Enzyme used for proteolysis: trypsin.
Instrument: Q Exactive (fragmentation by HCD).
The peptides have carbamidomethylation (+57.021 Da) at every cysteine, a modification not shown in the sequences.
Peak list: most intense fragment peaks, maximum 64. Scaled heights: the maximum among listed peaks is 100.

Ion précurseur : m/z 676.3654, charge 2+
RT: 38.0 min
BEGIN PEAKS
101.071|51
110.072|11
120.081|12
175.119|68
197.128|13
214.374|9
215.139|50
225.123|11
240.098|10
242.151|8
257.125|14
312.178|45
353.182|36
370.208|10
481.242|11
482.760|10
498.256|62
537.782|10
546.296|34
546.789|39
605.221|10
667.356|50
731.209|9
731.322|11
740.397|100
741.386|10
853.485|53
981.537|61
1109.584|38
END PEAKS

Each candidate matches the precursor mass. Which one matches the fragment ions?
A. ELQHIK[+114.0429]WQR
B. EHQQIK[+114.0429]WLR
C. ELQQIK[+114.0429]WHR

ELQQIK[+114.0429]WHR, choice C.

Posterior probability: 0.99
Interpreted peaks: 101.071 [imm Q], 110.072 [imm H], 175.119 [y1], 215.139 [a2], 225.123 [b2-H2O], 242.151 [internal LQ], 257.125 [internal QQ], 312.178 [y2], 353.182 [b3-H2O], 370.208 [internal LQQ], 481.242 [b4-H2O], 482.760 [y6-NH3²⁺], 498.256 [y3], 546.789 [y7-NH3²⁺], 667.356 [parent-H2O²⁺], 740.397 [y4], 853.485 [y5], 981.537 [y6]